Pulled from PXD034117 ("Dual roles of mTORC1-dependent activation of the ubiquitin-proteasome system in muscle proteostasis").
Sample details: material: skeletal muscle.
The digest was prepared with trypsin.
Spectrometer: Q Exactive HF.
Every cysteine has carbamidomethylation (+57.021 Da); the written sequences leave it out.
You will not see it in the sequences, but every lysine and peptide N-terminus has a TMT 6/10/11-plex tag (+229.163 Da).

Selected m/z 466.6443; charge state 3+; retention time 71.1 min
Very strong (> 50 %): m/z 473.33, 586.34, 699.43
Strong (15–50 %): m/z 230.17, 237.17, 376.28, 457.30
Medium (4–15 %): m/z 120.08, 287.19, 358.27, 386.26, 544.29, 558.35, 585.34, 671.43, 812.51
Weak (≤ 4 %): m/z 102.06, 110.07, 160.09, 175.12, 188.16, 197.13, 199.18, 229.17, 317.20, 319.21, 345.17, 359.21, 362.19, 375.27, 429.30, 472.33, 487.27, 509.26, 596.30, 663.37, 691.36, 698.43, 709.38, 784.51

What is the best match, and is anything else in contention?
1) NLELLIPK	90%
2) QLDLLLPK	5%
The fragments do not clearly separate these candidates.

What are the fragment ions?
E immonium 102.06, cleaved tag 230.17, y2²⁺ 237.17, y1-H2O 358.27, y1 376.28, a2 429.30, b2 457.30, y2 473.33, a3 558.35, b3 586.34, a4 671.43, b4 699.43, a5 784.51, b5 812.51

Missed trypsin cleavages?
No missed sites.